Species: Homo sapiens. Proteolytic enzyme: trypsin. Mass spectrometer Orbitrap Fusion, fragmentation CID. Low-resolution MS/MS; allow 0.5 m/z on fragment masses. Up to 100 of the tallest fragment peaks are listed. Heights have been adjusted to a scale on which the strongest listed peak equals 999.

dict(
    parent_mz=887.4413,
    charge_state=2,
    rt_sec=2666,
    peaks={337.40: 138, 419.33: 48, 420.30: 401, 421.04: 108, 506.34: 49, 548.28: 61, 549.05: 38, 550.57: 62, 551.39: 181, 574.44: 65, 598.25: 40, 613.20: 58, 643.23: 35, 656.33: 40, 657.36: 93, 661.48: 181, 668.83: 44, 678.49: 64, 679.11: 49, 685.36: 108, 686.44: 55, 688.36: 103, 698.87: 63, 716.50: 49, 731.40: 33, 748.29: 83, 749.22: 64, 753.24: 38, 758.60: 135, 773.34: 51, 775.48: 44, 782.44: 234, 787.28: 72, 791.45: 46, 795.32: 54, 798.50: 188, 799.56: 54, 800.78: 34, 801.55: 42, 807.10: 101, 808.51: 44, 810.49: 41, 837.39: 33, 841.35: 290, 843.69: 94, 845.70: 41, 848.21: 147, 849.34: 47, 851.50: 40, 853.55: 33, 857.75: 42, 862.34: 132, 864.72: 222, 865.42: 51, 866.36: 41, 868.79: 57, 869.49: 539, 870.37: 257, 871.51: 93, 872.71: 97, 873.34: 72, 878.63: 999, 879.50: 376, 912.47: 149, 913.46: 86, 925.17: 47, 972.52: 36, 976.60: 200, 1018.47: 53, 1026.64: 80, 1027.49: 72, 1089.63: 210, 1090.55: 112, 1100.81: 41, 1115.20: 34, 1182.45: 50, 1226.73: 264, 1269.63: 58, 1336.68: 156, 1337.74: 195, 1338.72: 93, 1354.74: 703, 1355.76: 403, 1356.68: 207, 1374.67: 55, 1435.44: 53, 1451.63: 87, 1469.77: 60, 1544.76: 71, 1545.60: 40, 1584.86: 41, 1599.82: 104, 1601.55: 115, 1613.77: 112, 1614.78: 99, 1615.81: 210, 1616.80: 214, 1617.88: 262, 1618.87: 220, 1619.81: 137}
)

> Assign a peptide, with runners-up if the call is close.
{"[+304.2071]-DQHLNNSSSSPQR": "confident"}

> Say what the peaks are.
* 574.44 = y(5)
* 661.48 = y(6)
* 862.34 = y(8)
* 976.60 = y(9)
* 1089.63 = y(10)
* 1226.73 = y(11)
* 1354.74 = y(12)
* 420.30 = b(1)
* 685.36 = b(3)
* 798.50 = b(4)
* 912.47 = b(5)
* 1026.64 = b(6)
* 1374.67 = b(10)
* 1599.82 = b(12)
* 731.40 = y(7)-NH3
* 1336.68 = y(12)-H2O
* 1337.74 = y(12)-NH3
* 1269.63 = b(9)-H2O
* 657.36 = a(3)
* 878.63 = prec-H2O++
* 686.44 = b(3) 13C
* 799.56 = b(4) 13C
* 913.46 = b(5) 13C
* 1090.55 = y(10) 13C
* 1338.72 = y(12)-NH3 13C
* 1355.76 = y(12) 13C